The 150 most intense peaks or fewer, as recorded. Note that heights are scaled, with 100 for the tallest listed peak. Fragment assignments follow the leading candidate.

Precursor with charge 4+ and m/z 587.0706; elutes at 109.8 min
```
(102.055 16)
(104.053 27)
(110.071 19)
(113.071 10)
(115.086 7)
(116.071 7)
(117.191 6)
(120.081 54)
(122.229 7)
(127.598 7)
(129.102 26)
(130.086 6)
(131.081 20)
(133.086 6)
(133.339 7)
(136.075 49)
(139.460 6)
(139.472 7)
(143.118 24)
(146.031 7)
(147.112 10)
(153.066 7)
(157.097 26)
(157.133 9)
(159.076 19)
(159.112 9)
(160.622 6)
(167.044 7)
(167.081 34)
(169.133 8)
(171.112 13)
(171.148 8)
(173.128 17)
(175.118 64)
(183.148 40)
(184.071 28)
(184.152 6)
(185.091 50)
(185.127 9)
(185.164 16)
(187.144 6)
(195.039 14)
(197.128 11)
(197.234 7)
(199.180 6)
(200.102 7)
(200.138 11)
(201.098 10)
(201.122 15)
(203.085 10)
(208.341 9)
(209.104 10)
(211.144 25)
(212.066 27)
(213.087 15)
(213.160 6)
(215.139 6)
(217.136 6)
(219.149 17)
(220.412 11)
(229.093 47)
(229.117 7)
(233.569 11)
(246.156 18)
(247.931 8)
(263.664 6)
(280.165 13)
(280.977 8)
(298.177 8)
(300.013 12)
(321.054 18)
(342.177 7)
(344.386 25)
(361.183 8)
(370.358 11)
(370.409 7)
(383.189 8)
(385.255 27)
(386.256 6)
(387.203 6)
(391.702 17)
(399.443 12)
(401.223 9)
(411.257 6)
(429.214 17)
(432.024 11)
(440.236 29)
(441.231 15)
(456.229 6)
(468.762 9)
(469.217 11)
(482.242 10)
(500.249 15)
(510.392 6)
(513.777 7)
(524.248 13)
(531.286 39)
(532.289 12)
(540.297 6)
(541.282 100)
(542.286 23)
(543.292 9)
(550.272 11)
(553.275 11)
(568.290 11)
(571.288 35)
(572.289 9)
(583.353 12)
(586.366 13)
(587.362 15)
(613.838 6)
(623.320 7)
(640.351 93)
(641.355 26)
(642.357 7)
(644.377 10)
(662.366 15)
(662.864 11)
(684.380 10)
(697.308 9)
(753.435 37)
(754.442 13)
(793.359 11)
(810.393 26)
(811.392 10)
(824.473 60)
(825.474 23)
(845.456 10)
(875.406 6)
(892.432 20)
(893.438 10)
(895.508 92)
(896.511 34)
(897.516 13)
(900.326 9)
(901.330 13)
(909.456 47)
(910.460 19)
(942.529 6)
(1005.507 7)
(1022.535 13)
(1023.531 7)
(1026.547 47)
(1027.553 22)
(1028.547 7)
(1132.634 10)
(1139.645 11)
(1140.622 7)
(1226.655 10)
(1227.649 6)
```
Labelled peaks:
175.12: y1
440.24: y3
541.28: y4
640.35: y5
753.44: y6
824.47: y7
895.51: y8
1026.55: y9
513.78: y9++
1139.65: y10
1226.66: y11
613.84: y11++
662.37: y12++
229.09: b2
342.18: b3
550.27: b5
697.31: b6
810.39: b7
909.46: b8
1022.54: b9
623.32: y5-NH3
212.07: b2-NH3
793.36: b7-NH3
845.46: b8-CH4SO
892.43: b8-NH3
1005.51: b9-NH3
201.10: a2
157.10: internal-PS-CO
157.13: internal-IA-CO
167.08: internal-PS-H2O
173.13: internal-SL-CO
183.15: internal-LP-CO
185.09: internal-PS
185.13: internal-IA
185.16: internal-LV-CO
201.12: internal-SL
203.09: internal-MA
209.10: internal-AH
211.14: internal-LP
213.16: internal-LV
280.17: internal-LPS-H2O
298.18: internal-LPS
387.20: internal-LMAA
411.26: internal-LPSL
429.21: internal-PSLM
500.25: internal-PSLMA
571.29: internal-PSLMAA
104.05: immonium M
110.07: immonium H
184.15: internal-LP-CO isotope
542.29: y4 isotope
543.29: y4 2nd isotope
572.29: internal-PSLMAA isotope
641.36: y5 isotope
642.36: y5 2nd isotope
662.86: y12++ isotope
754.44: y6 isotope
811.39: b7 isotope
825.47: y7 isotope
893.44: b8-NH3 isotope
896.51: y8 isotope
897.52: y8 2nd isotope
910.46: b8 isotope
1023.53: b9 isotope
1027.55: y9 isotope
1227.65: y11 isotope
Leading candidate: NNIAHM(+15.99)LVLPSLMAAIVTQHR [very strong]
PTMs: oxidation on M6
Error: +1.1 ppm
Bonds covered: 17 of 20
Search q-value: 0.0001
From protein: Glycerol-3-phosphate acyltransferase (plsB, P58130)
Location: 611-631
Order taken from the database: A4-H5, Q19-H20

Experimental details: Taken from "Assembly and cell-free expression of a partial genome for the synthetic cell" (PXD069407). Sample conditions: material: cell-free expression reaction (PURE system); time: 16 h at 37 °C; extract: tryptic digest. Proteins were subjected to digestion with trypsin. Measurements were performed with Q Exactive as the instrument.